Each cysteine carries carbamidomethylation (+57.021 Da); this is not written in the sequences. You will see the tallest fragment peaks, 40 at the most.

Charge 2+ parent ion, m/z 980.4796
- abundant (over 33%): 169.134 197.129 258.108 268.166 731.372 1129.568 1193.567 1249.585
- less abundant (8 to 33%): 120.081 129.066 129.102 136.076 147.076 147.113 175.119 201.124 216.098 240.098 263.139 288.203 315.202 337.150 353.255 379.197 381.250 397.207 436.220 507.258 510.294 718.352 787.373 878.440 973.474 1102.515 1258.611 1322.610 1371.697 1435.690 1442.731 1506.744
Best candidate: EQPVAIEPAM[Oxidation]FPTW[Dioxidation]PAK (85%); or none of these (15%)
Mods: oxidation on M10 and dioxidation on W14; Elemental formula: C90H134N20O27S; Calculated monoisotopic mass: 1958.9448 Da; Error: -0.1 ppm; Explained intensity: 60%; Backbone bonds with an ion: 8 of 16; Neutral mass: 1958.945 Da
Marked peaks:
  120.081 immonium F
  129.102 y1-18
  147.113 y1
  201.124 y2-17
  240.098 b2-18
  258.108 b2
  268.166 internal-PVA
  315.202 y3
  337.150 b3-18
  381.250 internal-PVAI
  436.220 b4-18
  507.258 b5-18
  510.294 internal-PVAIE
  718.352 y12^2
  731.372 y6
  878.440 y7
  1129.568 y10-64
  1193.567 y10
  1258.611 y11-64
  1322.610 y11
  1371.697 y12-64
  1435.690 y12
  1442.731 y13-64

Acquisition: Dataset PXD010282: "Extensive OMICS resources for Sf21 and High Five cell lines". Species in the dataset: Spodoptera frugiperda and Trichoplusia ni. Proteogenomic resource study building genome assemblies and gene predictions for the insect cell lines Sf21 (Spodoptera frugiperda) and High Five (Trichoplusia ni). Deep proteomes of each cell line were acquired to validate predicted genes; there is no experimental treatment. Conditions of this sample: strain: Sf21; material: cells; extract: tryptic peptides, high pH reversed-phase prefractionated; method: MaxQuant Andromeda peak list, HCD FTMS. Enzyme used for proteolysis: trypsin. Note that fragments of known charge are reported as if singly charged.